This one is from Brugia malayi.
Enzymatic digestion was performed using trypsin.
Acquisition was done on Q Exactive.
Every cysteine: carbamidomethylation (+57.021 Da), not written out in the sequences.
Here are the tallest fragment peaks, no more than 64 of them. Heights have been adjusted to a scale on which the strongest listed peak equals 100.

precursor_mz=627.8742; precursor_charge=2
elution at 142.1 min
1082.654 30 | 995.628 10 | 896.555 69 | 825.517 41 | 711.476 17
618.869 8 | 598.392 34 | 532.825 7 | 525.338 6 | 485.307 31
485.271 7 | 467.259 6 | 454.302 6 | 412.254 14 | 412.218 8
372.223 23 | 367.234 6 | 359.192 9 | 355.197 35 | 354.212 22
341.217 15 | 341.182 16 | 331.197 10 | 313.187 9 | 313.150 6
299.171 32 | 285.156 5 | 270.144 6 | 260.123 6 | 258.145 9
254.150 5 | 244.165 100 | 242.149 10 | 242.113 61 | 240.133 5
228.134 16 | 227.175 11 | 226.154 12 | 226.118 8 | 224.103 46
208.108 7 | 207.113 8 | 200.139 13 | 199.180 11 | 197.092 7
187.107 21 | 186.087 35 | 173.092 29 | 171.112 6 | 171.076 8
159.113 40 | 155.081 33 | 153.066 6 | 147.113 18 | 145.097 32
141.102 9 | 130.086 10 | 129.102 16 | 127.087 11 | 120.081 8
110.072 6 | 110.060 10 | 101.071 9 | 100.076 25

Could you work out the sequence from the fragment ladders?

For the precursor at m/z 627.8742 in charge state 2+, the neutral mass is 1253.734 Da.

y series from the C-terminal end, starting value H2O + H+ (19.018):
y1 147.113: +128.095 = K
y2 244.165: +97.052 = P
y3 372.223: +128.058 = Q
y4 485.307: +113.084 = L/I
y5 598.392: +113.085 = L/I
y6 711.476: +113.084 = L/I
y7 825.517: +114.041 = N
y8 896.555: +71.038 = A
y9 995.628: +99.073 = V
y10 1082.654: +87.026 = S
From: last y ion; to: whole peptide (MH+); difference: 172.09 = maybe A + T; order not shown

b series, reading in from the N-terminus, initial value a proton (1.007):
b2 173.092: +172.085 = maybe A + T; order not shown
b3 260.123: +87.031 = S
b4 359.192: +99.069 = V

That gives {172.085}SVANLLLQPK; these steps do not settle the rest. Any L could be I.

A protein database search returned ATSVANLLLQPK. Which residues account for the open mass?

172.085 = AT (calculated 172.085)
The peptide's calculated mass is 1253.734 Da.

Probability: 99%
Matched peaks: 244.17 is y2+; 896.56 is y8+; 242.11 is b3-H2O+; 825.52 is y7+; 159.11 is internal SV-CO; 355.20 is y3-NH3+; 186.09 is internal AN; 598.39 is y5+; 155.08 is b2-H2O+; 299.17 is internal ANL; 145.10 is a2+; 485.31 is y4+; 1082.65 is y10+; 173.09 is b2+; 372.22 is y3+; 354.21 is y3-H2O+; 187.11 is internal SV; 147.11 is y1+; 711.48 is y6+; 341.18 is b4-H2O+; 228.13 is internal NL; 129.10 is y1-H2O+; 341.22 is internal NLL; 412.25 is internal ANLL; 200.14 is internal NL-CO; 226.15 is y2-H2O+; 227.18 is internal LL; 199.18 is internal LL-CO; 242.15 is internal LQ; 130.09 is y1-NH3+; 995.63 is y9+; 331.20 is a4+; 258.15 is internal SVA; 101.07 is imm(Q); 359.19 is b4+; 226.12 is internal QP; 618.87 is parent-H2O++; 412.22 is b5-H2O+; 532.83 is y10-H2O++; 454.30 is internal NLLL; 260.12 is b3+; 171.11 is internal VA; 285.16 is internal VAN; 240.13 is internal SVA-H2O